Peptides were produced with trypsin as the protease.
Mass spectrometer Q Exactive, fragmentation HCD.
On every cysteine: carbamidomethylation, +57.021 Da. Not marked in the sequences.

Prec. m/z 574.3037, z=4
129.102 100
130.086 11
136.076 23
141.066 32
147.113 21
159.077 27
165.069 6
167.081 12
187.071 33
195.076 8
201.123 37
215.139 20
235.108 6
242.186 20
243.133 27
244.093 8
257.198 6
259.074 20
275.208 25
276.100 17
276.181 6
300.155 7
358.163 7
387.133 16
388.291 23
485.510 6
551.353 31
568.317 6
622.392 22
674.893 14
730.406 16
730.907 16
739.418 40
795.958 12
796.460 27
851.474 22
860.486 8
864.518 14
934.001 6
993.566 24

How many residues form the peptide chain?
It contains 19 residues.

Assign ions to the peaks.
129.102  y1-H2O
130.086  y1-NH3
136.076  imm Y
147.113  y1
159.077  a2
187.071  b2
215.139  int(LE-CO)
235.108  int(AY)
242.186  int(LK)
243.133  int(LE)
244.093  int(EN)
257.198  y2-H2O
275.208  y2
276.100  int(M[Oxidation]Q)
276.181  y4++
300.155  b3
358.163  int(DLE)
388.291  y3
551.353  y4
622.392  y5
674.893  y11++
730.406  y12-H2O++
730.907  y12-NH3++
739.418  y12++
795.958  y13++
851.474  y14-NH3++
864.518  y7
993.566  y8

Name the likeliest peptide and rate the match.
{"ADLEM[Oxidation]QIENLKEELAYLKK": "99%"}

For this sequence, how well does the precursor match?
-0.8 ppm, based on a calculated m/z of 574.3042.

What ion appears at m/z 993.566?
mz=993.566; ion=y8; description=the last 8 residues (EELAYLKK), charge 1+

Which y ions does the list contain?
y1, y2, y3, y4, y5, y7, y8, y11, y12 and y13.